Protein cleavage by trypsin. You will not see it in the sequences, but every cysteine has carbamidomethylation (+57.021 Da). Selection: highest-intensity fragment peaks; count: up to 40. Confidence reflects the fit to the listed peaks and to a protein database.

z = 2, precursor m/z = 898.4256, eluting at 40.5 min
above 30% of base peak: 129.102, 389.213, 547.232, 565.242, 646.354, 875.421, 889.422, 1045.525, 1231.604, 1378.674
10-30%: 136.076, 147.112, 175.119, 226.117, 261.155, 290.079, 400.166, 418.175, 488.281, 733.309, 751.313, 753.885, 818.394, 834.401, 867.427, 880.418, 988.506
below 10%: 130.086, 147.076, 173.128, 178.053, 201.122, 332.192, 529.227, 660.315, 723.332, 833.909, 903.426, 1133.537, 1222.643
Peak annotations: 129.10 y1-H2O+; 130.09 y1-NH3+; 147.11 y1+; 173.13 internal TV-CO; 201.12 internal TV; 261.16 y2+; 290.08 b2+; 332.19 y3+; 389.21 y4+; 400.17 b3-H2O+; 418.18 b3+; 488.28 y5+; 547.23 b4-H2O+; 565.24 b4+; 646.35 y7+; 733.31 b5-H2O+; 751.31 b5+; 753.89 y15++; 818.39 y9+; 833.91 y16++; 875.42 y10+; 889.42 prec-H2O++; 903.43 b7-H2O+; 988.51 y11+; 1045.53 y12+; 1231.60 y13+; 1378.67 y14+
Leading candidate: ECKFWGLGGDGTVGANK
Chance of being right: 99%
Mods: only the fixed ones
Chemical formula: C78H118N22O25S
Precursor mass error: +0.4 ppm
Matched intensity: 85%
Neutral mass: 1794.837 Da